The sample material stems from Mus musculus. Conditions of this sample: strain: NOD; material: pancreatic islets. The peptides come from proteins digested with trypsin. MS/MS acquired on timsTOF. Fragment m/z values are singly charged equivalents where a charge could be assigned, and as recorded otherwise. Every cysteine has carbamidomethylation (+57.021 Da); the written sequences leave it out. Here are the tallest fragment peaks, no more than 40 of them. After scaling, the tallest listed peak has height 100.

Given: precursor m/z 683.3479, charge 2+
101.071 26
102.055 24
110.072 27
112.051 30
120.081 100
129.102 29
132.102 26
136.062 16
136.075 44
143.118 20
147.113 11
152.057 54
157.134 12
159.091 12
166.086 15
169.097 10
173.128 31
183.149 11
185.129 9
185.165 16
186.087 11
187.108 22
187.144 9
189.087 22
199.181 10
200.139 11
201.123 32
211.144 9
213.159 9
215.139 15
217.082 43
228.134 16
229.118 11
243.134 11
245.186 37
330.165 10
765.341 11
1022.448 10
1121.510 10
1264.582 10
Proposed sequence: SELSSNFEQVIL [0.99]
Chemical formula: C60H96N14O22; Precursor error: -0.8 ppm; Matched intensity: 38%; Bonds covered: 6 of 11; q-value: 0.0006; Source protein: Annexin A4 (Anxa4, P97429); Observed mass: 1364.681 Da; Peptide ends: one end was not made by the enzyme; Order not shown by the fragments: S1-E2, S4-F7, E8-Q9
Fragment matches:
m/z 101.071: Imm-Q
m/z 102.055: Imm-E
m/z 120.081: Imm-F
m/z 132.102: y1
m/z 189.087: a2
m/z 217.082: b2
m/z 245.186: y2
m/z 330.165: b3
m/z 765.341: b7
m/z 1022.448: b9
m/z 1121.510: b10